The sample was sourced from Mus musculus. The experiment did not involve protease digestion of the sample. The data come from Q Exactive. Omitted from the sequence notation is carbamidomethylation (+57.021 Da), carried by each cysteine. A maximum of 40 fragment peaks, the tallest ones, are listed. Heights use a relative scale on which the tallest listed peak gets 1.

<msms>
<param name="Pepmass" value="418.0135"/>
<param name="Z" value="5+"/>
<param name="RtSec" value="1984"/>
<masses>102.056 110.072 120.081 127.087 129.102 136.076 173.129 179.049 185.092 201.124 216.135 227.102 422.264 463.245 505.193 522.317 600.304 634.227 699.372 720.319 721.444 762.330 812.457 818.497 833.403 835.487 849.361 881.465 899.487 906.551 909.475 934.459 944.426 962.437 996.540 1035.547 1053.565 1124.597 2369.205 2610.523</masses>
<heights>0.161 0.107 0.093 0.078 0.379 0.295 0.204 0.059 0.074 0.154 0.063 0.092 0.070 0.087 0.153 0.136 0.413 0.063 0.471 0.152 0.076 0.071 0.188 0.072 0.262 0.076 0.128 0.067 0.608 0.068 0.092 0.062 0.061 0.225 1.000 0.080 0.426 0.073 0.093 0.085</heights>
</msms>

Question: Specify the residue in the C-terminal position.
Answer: C, cysteine.

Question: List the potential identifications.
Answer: ISKPEYDEAGPSIVHRKC [0.99]

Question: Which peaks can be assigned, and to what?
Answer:
imm E 102.06
imm H 110.07
imm Y 136.08
a2 173.13
y1 179.05
int PS 185.09
b2 201.12
int SK 216.14
int PE 227.10
int HRK 422.26
y3 463.25
int PEYD 505.19
y4 600.30
y5 699.37
y6 812.46
b7 833.40
y7 899.49
y16-H2O^2+ 934.46
y8 996.54
y9-H2O 1035.55
y9 1053.57
y10 1124.60